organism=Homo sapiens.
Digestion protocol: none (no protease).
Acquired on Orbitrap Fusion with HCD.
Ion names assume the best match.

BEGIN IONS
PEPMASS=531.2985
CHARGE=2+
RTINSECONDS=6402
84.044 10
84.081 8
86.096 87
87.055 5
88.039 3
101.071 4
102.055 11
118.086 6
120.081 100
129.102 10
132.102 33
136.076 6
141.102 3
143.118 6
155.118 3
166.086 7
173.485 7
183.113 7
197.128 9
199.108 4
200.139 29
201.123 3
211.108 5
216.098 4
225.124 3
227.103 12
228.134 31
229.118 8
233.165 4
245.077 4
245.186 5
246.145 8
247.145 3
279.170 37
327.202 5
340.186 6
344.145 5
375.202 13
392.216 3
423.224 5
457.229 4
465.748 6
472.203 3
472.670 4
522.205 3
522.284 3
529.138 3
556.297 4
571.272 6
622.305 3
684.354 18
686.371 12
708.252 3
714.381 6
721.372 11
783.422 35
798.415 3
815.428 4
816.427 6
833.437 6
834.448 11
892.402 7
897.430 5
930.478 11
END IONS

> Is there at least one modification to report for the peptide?
Modifications to report: none.

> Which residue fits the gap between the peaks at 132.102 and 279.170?
Gap: 147.068 | Match: phenylalanine (F) | Residue mass: 147.068

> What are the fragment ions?
y1 = 132.102; y2 = 279.170; b2 = 228.134; b3 = 327.202; b5 = 571.272; b6 = 684.354; b7 = 783.422; b2-NH3 = 211.108; a2 = 200.139; internal VE-CO = 201.123; internal VE = 229.118; internal ED = 245.077; internal VF = 247.145; internal VED = 344.145; internal VEDI = 457.229; internal QVED = 472.203; immonium E-H2O = 84.044; immonium L/I = 86.096; immonium D = 88.039; immonium Q = 101.071; immonium E = 102.055; immonium F = 120.081

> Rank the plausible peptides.
VQVEDIVFL 0.99
Looks chimeric with: NLFPELTNL, charge 2, m/z 530.79; its peaks: y2 = 246.145; b3 = 375.202; y6 = 686.371; b6 = 714.381; b7 = 815.428; y7 = 833.437